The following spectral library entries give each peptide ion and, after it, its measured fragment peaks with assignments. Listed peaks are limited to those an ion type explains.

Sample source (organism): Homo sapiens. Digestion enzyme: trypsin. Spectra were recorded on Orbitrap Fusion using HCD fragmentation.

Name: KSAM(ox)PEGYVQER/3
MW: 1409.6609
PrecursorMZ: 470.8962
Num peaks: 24
101.072 10 imm. Q
102.056 24 imm. E
136.076 58 imm. Y
175.120 41 y1
199.109 19 b2-NH3
217.608 9 b4²⁺
227.103 24 int(PE)
266.150 7 y4²⁺
284.126 10 int(PEG)
287.172 7 b3
304.163 13 y2
370.210 57 b4-CH4SO
415.195 12 y3-NH3
432.222 68 y3
434.210 45 b4
464.897 10 parent-H2O³⁺
480.237 7 y8-H2O²⁺
531.291 65 y4
653.329 8 b7-CH4SO
660.303 7 b6
694.353 18 y5
717.322 19 b7
751.376 100 y6
880.397 23 b8
Confidence: 99%

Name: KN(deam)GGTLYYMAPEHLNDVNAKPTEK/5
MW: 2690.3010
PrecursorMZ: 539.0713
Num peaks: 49
199.109 6 int(PT)
203.086 10 int(MA)
227.104 5 b2-NH3
244.131 5 b2
267.117 42 int(YM-CO)
276.158 5 y2
295.112 21 int(YM)
299.141 31 int(YY-CO)
327.136 13 int(YY)
328.150 6 int(PTE)
331.127 7 int(N(deam)GGT)
358.176 5 b4
364.161 8 int(PEH)
366.148 5 int(YMA)
394.220 8 y7²⁺
441.213 17 b5-H2O
443.755 15 y8²⁺
456.247 12 y4-H2O
459.223 30 b5
474.257 59 y4
477.244 5 int(PEHL)
531.276 60 y14³⁺
544.310 8 a6
554.295 18 b6-H2O
554.955 37 y15³⁺
558.290 5 y10²⁺
572.306 100 b6
598.635 12 y16³⁺
602.351 8 y5
614.833 6 y11²⁺
652.988 6 y17³⁺
653.323 9 y17³⁺ iso1
673.398 12 y6
683.363 26 y12²⁺
706.320 18 int(PEHLND)
717.354 7 b7-H2O
735.370 59 b7
747.881 10 y13²⁺
770.401 5 y7-NH3
787.430 29 y7
787.900 8 y14-NH3²⁺
796.410 68 y14²⁺
823.418 6 y15-NH3²⁺
831.930 43 y15²⁺
886.500 7 y8
897.451 19 y16²⁺
898.440 21 b8
1115.571 17 y10
1228.661 10 y11
Confidence: 95%

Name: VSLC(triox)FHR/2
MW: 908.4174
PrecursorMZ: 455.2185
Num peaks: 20
72.082 100 imm. V
86.097 73 imm. L/I
110.072 6 imm. H
120.081 24 imm. F
159.113 17 a2
169.098 2 b2-H2O
173.129 13 int(SL-CO)
175.120 23 y1
183.113 2 int(SL-H2O)
187.109 13 b2
201.124 3 int(SL)
282.181 3 b3-H2O
305.624 8 y4²⁺
312.180 53 y2
362.169 4 y5²⁺
459.249 26 y3
610.243 40 y4
723.327 12 y5
792.346 2 y6-H2O
810.359 18 y6
Confidence: 90%

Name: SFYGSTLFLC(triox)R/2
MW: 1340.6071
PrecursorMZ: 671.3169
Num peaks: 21
120.081 22 imm. F
136.076 64 imm. Y
175.120 91 y1
197.129 4 int(TL-H2O)
207.114 100 a2
215.140 3 int(TL)
221.093 7 int(YG)
235.109 35 b2
308.124 3 int(YGS)
326.115 81 y2
398.172 3 b3
439.199 53 y3
455.194 4 b4
586.267 68 y4
699.351 19 y5
782.390 3 y6-H2O
800.401 9 y6
887.428 4 y7
926.435 4 y8-H2O
944.449 7 y8
1107.510 5 y9
Confidence: 90%